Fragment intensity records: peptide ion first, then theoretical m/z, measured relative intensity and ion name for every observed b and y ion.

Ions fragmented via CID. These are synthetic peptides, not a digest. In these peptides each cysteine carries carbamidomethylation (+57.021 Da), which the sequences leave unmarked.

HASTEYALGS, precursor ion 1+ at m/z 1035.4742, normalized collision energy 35
peak 526.226 / 60 <b5>
peak 689.289 / 150 <b6>
peak 740.346 / 10 <y7>
peak 760.326 / 340 <b7>
peak 827.378 / 30 <y8>
peak 873.410 / 1000 <b8>
peak 930.432 / 450 <b9>

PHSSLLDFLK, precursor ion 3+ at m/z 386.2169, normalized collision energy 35
peak 147.113 / 10 <y1>
peak 205.095 / 30 <b4²⁺>
peak 235.119 / 20 <b2>
peak 260.197 / 20 <y2>
peak 261.637 / 140 <b5²⁺>
peak 318.179 / 680 <b6²⁺>
peak 374.734 / 90 <y6²⁺>
peak 375.693 / 100 <b7²⁺>
peak 407.265 / 90 <y3>
peak 409.183 / 120 <b4>
peak 449.227 / 10 <b8²⁺>
peak 505.769 / 30 <b9²⁺>
peak 522.267 / 1000 <b5>
peak 635.351 / 270 <b6>

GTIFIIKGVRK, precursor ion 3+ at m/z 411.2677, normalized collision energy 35
peak 159.076 / 50 <b2>
peak 230.156 / 20 <y4²⁺>
peak 294.203 / 40 <y5²⁺>
peak 350.745 / 30 <y6²⁺>
peak 402.282 / 10 <y3>
peak 459.304 / 100 <y4>
peak 480.821 / 680 <y8²⁺>
peak 537.363 / 1000 <y9²⁺>
peak 543.345 / 120 <b10²⁺>
peak 587.399 / 30 <y5>

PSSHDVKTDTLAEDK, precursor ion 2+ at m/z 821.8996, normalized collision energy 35
peak 262.140 / 140 <y2>
peak 272.124 / 10 <b3>
peak 391.182 / 130 <y3>
peak 409.183 / 100 <b4>
peak 426.714 / 30 <b8²⁺>
peak 462.219 / 200 <y4>
peak 484.228 / 20 <b9²⁺>
peak 524.210 / 520 <b5>
peak 534.751 / 10 <b10²⁺>
peak 560.298 / 20 <y10²⁺>
peak 575.304 / 110 <y5>
peak 591.293 / 40 <b11²⁺>
peak 617.812 / 40 <y11²⁺>
peak 623.278 / 620 <b6>
peak 626.812 / 170 <b12²⁺>
peak 676.351 / 710 <y6>
peak 686.341 / 390 <y12²⁺>
peak 691.333 / 250 <b13²⁺>
peak 729.857 / 630 <y13²⁺>
peak 748.847 / 1000 <b14²⁺>
peak 751.373 / 200 <b7>
peak 773.373 / 470 <y14²⁺>
peak 791.378 / 240 <y7>
peak 852.421 / 50 <b8>
peak 892.426 / 490 <y8>
peak 967.448 / 590 <b9>
peak 1020.521 / 730 <y9>
peak 1068.496 / 50 <b10>
peak 1119.589 / 740 <y10>
peak 1181.580 / 250 <b11>
peak 1234.616 / 390 <y11>
peak 1252.617 / 230 <b12>
peak 1371.675 / 70 <y12>
peak 1381.659 / 360 <b13>
peak 1458.707 / 30 <y13>
peak 1496.686 / 90 <b14>

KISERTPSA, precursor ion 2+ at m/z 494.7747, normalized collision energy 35
peak 242.186 / 70 <b2>
peak 274.140 / 60 <y3>
peak 358.208 / 10 <b6²⁺>
peak 375.187 / 30 <y4>
peak 406.735 / 20 <b7²⁺>
peak 430.727 / 30 <y8²⁺>
peak 450.251 / 100 <b8²⁺>
peak 458.261 / 30 <b4>
peak 531.289 / 60 <y5>
peak 614.362 / 20 <b5>
peak 660.331 / 60 <y6>
peak 715.410 / 50 <b6>
peak 747.363 / 1000 <y7>
peak 860.447 / 490 <y8>